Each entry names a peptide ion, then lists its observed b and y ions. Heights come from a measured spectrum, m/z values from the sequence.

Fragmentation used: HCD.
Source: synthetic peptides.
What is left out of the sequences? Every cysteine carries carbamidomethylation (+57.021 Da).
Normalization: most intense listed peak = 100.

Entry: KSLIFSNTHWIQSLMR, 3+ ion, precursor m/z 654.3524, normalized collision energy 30
175.119, 17 <y1> / 216.134, 14 <b2> / 306.159, 4 <y2> / 329.218, 5 <b3> / 442.302, 7 <b4> /
506.276, 23 <y4> / 514.780, 19 <b9 2+> / 535.782, 18 <y8 2+> / 607.819, 20 <b10 2+> / 634.334, 50 <y5> /
643.327, 6 <y10 2+> / 686.843, 32 <y11 2+> / 747.418, 78 <y6> / 760.377, 82 <y12 2+> / 816.919, 40 <y13 2+> /
873.461, 53 <y14 2+> / 891.493, 12 <b8> / 916.977, 100 <y15 2+> / 933.497, 80 <y7> / 1028.552, 6 <b9> /
1070.556, 17 <y8> / 1372.679, 5 <y11>

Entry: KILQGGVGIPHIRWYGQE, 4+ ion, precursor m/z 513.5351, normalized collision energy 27
148.060, 33 <y1> / 242.168, 17 <b4 2+> / 242.186, 4 <b2> / 270.679, 17 <b5 2+> / 276.119, 2 <y2> /
299.190, 11 <b6 2+> / 333.140, 3 <y3> / 355.270, 23 <b3> / 377.235, 2 <b8 2+> / 483.329, 6 <b4> /
485.589, 2 <y12 3+> / 496.204, 1 <y4> / 540.350, 13 <b5> / 544.767, 6 <y8 2+> / 566.290, 2 <y15 3+> /
592.674, 8 <b16 3+> / 593.294, 95 <y9 2+> / 597.372, 61 <b6> / 635.360, 25 <b17 3+> / 649.836, 5 <y10 2+> /
678.346, 100 <y11 2+> / 696.440, 6 <b7> / 727.881, 20 <y12 2+> / 753.462, 8 <b8> / 756.391, 10 <y13 2+> /
784.902, 24 <y14 2+> / 838.384, 5 <y6> / 866.546, 3 <b9> / 888.507, 4 <b16 2+> / 905.473, 6 <y16 2+> /
951.468, 4 <y7> / 1088.527, 2 <y8> / 1185.580, 10 <y9>

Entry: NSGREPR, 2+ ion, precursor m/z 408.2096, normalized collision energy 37
175.119, 37 <y1> / 202.082, 4 <b2> / 259.104, 1 <b3> / 272.172, 100 <y2> / 307.672, 3 <y5 2+> /
351.188, 2 <y6 2+> / 401.214, 9 <y3> / 415.205, 25 <b4> / 544.247, 16 <b5>

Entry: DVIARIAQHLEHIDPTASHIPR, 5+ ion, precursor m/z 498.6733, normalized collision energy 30
175.119, 10 <y1> / 215.103, 38 <b2> / 261.661, 29 <y4 2+> / 272.172, 50 <y2> / 305.177, 11 <y5 2+> /
340.696, 8 <y6 2+> / 385.256, 34 <y3> / 391.219, 6 <y7 2+> / 415.223, 7 <y11 3+> / 439.746, 100 <y8 2+> /
495.932, 10 <y13 3+> / 497.259, 19 <y9 2+> / 499.616, 7 <b13 3+> / 522.315, 29 <y4> / 537.958, 13 <b14 3+> /
541.618, 4 <y14 3+> / 553.801, 9 <y10 2+> / 555.325, 5 <b5> / 559.327, 7 <b10 2+> / 570.309, 65 <b15 3+> /
609.347, 31 <y5> / 622.331, 14 <y11 2+> / 680.384, 22 <y6> / 686.852, 8 <y12 2+> / 692.378, 9 <b12 2+> /
743.394, 6 <y13 2+> / 781.432, 8 <y7> / 806.434, 9 <b14 2+> / 867.505, 5 <b8> / 878.484, 20 <y8> /
993.511, 7 <y9>

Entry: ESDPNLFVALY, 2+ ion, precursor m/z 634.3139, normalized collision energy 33
182.081, 100 <y1> / 217.082, 4 <b2> / 295.165, 49 <y2> / 366.202, 8 <y3> / 543.205, 5 <b5> /
656.289, 43 <b6> / 803.357, 62 <b7> / 902.425, 27 <b8> / 973.463, 28 <b9>

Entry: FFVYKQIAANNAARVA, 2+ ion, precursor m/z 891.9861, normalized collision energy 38
295.144, 100 <b2> / 345.224, 4 <y3> / 394.213, 19 <b3> / 416.262, 5 <y4> / 487.299, 6 <y5> /
557.276, 2 <b4> / 601.342, 7 <y6> / 613.852, 2 <y12 2+> / 685.371, 2 <b5> / 715.385, 10 <y7> /
786.422, 25 <y8> / 813.429, 7 <b6> / 857.459, 53 <y9> / 970.543, 46 <y10> / 1098.601, 65 <y11> /
1226.696, 30 <y12> / 1389.760, 18 <y13> / 1488.828, 5 <y14>

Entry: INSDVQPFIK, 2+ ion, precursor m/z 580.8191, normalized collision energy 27
147.113, 13 <y1> / 228.134, 62 <b2> / 260.197, 7 <y2> / 315.166, 8 <b3> / 366.226, 1 <y6 2+> /
407.265, 3 <y3> / 423.740, 1 <y7 2+> / 430.193, 8 <b4> / 467.256, 1 <y8 2+> / 504.318, 72 <y4> /
524.277, 6 <y9 2+> / 529.262, 4 <b5> / 632.377, 18 <y5> / 657.320, 4 <b6> / 731.445, 27 <y6> /
754.373, 1 <b7> / 846.472, 22 <y7> / 901.441, 2 <b8> / 933.504, 100 <y8> / 1014.525, 1 <b9> /
1047.547, 42 <y9>

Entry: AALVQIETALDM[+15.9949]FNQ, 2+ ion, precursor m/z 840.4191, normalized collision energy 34
143.081, 10 <b2> / 147.076, 35 <y1> / 256.166, 100 <b3> / 261.119, 36 <y2> / 355.234, 35 <b4> /
408.188, 12 <y3> / 483.293, 25 <b5> / 555.223, 4 <y4> / 596.377, 15 <b6> / 670.250, 3 <y5> /
725.419, 6 <b7> / 783.334, 2 <y6> / 826.467, 5 <b8> / 854.371, 2 <y7> / 897.504, 5 <b9> /
955.419, 2 <y8> / 1010.588, 2 <b10> / 1125.615, 3 <b11> / 1272.650, 1 <b12>